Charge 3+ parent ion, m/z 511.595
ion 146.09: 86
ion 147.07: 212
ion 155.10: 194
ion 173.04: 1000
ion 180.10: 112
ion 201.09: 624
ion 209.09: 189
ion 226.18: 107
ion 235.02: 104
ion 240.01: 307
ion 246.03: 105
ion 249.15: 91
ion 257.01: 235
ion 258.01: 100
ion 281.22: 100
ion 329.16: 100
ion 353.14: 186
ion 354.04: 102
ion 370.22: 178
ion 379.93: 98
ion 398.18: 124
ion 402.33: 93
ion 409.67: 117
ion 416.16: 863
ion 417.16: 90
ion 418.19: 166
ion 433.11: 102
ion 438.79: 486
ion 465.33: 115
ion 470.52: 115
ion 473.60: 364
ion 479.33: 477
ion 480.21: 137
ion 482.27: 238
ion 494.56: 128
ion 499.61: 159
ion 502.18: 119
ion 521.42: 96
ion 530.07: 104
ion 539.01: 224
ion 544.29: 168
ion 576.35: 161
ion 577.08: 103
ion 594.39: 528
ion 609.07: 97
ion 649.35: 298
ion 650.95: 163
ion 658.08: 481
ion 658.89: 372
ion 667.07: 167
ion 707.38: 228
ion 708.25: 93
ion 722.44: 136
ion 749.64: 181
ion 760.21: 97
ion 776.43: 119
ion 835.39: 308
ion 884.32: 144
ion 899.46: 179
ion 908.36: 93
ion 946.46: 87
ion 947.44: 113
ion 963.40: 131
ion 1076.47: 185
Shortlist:
1. AEQQLQQYKPGDK	0.99
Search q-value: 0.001
Protein: ATP synthase epsilon chain (atpC, D6GTR1)
Residues: 100-112
Protein's organism: Filifactor alocis
Order not shown by the fragments: A1-E2, P10-D12
Fragment assignments: 173.04: a2, 416.16: y4, 201.09: b2, 835.39: y7, 482.27: y8^2+, 707.38: y6, 539.01: y9^2+, 147.07: y1, 1076.47: y9, 544.29: y5, 667.07: y11^2+, 418.19: y7^2+, 963.40: y8, 398.18: y4-H2O, 329.16: b3, 708.25: y6 isotope, 417.16: y4 isotope, 946.46: y8-NH3

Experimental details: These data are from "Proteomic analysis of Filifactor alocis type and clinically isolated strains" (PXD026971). Sampled organism(s): Filifactor alocis. Sample conditions: material: cells; medium: fastidious anaerobe agar; time: 3 days; extract: tryptic digest (PreOmics iST). Digestion was done with trypsin. Instrument: Orbitrap Fusion; fragmentation: HCD. Fragment masses are of low resolution, good to about 0.5 m/z.